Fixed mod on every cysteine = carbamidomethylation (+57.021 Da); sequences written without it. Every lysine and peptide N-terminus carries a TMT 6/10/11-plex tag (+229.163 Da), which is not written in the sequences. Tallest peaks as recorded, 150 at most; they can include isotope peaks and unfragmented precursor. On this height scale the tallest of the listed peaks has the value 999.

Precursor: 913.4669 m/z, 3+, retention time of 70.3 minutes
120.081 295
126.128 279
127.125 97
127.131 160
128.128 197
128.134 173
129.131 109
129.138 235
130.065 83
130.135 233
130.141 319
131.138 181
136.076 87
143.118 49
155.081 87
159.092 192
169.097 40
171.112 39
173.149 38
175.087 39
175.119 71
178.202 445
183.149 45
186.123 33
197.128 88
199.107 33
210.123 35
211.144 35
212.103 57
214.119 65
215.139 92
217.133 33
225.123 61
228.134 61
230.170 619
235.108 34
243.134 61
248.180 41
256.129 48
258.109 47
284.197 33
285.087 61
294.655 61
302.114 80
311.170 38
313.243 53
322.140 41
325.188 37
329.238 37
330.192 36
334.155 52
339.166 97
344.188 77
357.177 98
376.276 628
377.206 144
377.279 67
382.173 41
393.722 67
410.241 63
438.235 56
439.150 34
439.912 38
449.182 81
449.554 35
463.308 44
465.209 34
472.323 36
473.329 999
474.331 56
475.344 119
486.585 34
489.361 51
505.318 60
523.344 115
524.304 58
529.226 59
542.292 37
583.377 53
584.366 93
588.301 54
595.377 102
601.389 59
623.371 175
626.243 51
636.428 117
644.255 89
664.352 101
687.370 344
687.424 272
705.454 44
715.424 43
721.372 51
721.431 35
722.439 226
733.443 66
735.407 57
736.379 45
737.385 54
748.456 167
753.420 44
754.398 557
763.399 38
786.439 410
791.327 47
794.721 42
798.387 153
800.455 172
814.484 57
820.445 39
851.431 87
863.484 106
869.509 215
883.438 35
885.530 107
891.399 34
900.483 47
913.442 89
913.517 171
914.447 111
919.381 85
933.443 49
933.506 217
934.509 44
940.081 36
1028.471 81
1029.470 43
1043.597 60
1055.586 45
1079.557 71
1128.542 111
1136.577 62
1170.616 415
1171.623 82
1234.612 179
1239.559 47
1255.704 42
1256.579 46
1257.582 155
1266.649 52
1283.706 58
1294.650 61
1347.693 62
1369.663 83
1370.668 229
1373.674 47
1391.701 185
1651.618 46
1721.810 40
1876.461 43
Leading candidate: M(ox)PNVVFWDLPGTGSEDFQPK
Confidence: 99%
Modified residues: oxidation on M1
Calculated monoisotopic mass: 2737.3827 Da
Precursor error: -1.4 ppm
Intensity explained: 53%
Bond coverage: 15 of 19
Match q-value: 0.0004
Peak labels: 376.276 (y1); 473.329 (y2); 601.389 (y3); 748.456 (y4); 863.484 (y5); 1079.557 (y7); 1136.577 (y8); 1294.650 (y10); 1391.701 (y11); 377.206 (b1); 588.301 (b3); 687.370 (b4); 786.439 (b5); 933.506 (b6); 1234.612 (b8); 1347.693 (b9); 583.377 (y3-H2O); 584.366 (y3-NH3); 524.304 (b3-CH4SO); 623.371 (b4-CH4SO); 722.439 (b5-CH4SO); 869.509 (b6-CH4SO); 1055.586 (b7-CH4SO); 1170.616 (b8-CH4SO); 1283.706 (b9-CH4SO); 256.129 (int PGT); 311.170 (int PNV); 410.241 (int PNVV); 449.182 (int FWD); 529.226 (int PGTGSE); 120.081 (imm. F); 159.092 (imm. W); 230.170 (tag ion); 126.128 (reporter ion); 127.125 (reporter ion); 127.131 (reporter ion); 128.128 (reporter ion); 128.134 (reporter ion); 129.131 (reporter ion); 129.138 (reporter ion); 130.135 (reporter ion); 130.141 (reporter ion); 131.138 (reporter ion); 377.279 (y1 iso1); 474.331 (y2 iso1); 934.509 (b6 iso1); 1171.623 (b8-CH4SO iso1)

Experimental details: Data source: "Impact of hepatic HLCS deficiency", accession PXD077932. This sample is of Mus musculus origin. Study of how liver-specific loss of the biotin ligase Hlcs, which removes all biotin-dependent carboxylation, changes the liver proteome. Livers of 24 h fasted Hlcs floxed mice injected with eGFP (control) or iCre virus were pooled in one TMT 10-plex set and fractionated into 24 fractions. Sample details: run type: fraction series; material: liver; genotype: Hlcs floxed; time: 24 h fasted; tmt mix: eGFP-injected control and iCre-injected Hlcs liver knockout; fraction: 6. The digest was prepared with trypsin. Spectra were recorded on Orbitrap Fusion Lumos using HCD fragmentation.